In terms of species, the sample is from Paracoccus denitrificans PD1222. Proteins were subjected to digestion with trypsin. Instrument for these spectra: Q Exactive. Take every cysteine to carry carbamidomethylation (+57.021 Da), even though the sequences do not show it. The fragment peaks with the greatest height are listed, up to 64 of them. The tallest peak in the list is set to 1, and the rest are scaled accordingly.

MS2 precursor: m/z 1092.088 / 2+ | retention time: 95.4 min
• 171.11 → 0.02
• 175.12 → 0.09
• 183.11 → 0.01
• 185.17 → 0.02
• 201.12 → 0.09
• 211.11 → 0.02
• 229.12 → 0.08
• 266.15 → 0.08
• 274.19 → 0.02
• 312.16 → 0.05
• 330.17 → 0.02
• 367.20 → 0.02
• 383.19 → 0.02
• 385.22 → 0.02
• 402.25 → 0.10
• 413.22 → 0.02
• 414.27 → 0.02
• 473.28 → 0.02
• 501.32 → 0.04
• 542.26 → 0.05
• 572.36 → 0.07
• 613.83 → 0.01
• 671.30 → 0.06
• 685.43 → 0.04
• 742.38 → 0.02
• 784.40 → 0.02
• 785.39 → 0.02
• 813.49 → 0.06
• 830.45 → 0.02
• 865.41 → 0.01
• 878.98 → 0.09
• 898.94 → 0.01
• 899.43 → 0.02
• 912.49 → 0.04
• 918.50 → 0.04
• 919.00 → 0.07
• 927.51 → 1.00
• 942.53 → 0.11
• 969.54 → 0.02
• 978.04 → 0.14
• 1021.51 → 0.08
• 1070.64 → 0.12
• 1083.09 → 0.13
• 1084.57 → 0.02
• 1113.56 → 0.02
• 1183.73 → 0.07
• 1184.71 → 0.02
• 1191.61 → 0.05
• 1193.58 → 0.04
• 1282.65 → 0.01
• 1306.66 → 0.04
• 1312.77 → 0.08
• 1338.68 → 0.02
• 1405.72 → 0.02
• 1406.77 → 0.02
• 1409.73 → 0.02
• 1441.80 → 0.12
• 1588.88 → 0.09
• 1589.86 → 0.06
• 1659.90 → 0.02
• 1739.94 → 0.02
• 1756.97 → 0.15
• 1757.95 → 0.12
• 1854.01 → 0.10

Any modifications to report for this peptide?
Modifications to report: none.

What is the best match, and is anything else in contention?
EVTPPAFEEIKEQLAVQVR
Est. probability: 0.99

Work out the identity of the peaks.
171.11	internal AV
175.12	y1
201.12	a2
211.11	b2-H2O
229.12	b2
266.15	internal PPA
274.19	y2
312.16	b3-H2O
330.17	b3
367.20	internal TPPA
385.22	y3-NH3
402.25	y3
413.22	internal PPAF
501.32	y4
542.26	internal PPAFE
572.36	y5
671.30	internal PPAFEE
685.43	y6
742.38	b7
813.49	y7
830.45	y14 2+
878.98	y15 2+
918.50	y16-H2O 2+
919.00	y16-NH3 2+
927.51	y16 2+
942.53	y8
969.54	y17-NH3 2+
978.04	y17 2+
1070.64	y9
1083.09	prec-H2O 2+
1113.56	b10
1183.73	y10
1312.77	y11
1441.80	y12
1588.88	y13
1659.90	y14
1739.94	y15-NH3
1756.97	y15
1854.01	y16

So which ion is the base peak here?
The ion y16 2+ gives the peak at m/z 927.51; it corresponds to the last 16 residues (PPAFEEIKEQLAVQVR), charge 2+.

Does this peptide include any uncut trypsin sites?
Number missed: 1, directly after K11.